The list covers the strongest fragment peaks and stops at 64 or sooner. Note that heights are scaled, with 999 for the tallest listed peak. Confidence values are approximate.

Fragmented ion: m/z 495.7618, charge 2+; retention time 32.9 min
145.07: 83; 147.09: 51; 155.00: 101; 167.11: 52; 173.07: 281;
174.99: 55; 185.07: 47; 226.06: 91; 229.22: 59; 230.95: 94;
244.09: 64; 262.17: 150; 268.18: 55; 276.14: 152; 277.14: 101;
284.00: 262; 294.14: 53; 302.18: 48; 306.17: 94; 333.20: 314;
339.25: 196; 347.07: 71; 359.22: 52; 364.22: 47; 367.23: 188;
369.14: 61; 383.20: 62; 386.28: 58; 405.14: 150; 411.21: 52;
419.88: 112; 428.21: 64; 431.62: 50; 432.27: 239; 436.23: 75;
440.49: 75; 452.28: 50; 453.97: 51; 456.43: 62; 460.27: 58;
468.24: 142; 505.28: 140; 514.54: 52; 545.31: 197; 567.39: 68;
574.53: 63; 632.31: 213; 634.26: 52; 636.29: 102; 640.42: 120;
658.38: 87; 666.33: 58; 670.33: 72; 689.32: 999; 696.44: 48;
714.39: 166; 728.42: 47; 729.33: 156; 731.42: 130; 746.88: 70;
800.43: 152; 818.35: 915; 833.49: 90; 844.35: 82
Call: ATEGSIVADK
Estimated confidence: secure
Also possible: none close
Modifications: none; Error: +6.2 ppm; Backbone bonds with an ion: 9 of 9; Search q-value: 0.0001; Observed mass: 989.509 Da
Matched peaks:
mz,ion
147.09,y1 +K
262.17,y2 +D
333.20,y3 +A
432.27,y4 +V
545.31,y5 +I
632.31,y6 +S
689.32,y7 +G
818.35,y8 +E
460.27,y9++ +T
173.07,b2 +AT
302.18,b3 +E
359.22,b4 +G
658.38,b7 +SIV
729.33,b8 +A
844.35,b9 +D
244.09,y2-H2O
800.43,y8-H2O
155.00,b2-H2O
428.21,b5-H2O
145.07,a2

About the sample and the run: The sample was prepared from Leishmania donovani. The sample: strain: HU3; material: promastigote cells; time: mid-logarithmic growth phase; medium: RPMI with 10% fetal bovine serum and hemin. Proteolysis was carried out with trypsin. Instrument = LTQ Orbitrap Velos. Expect fragment mass errors of up to 0.5 m/z.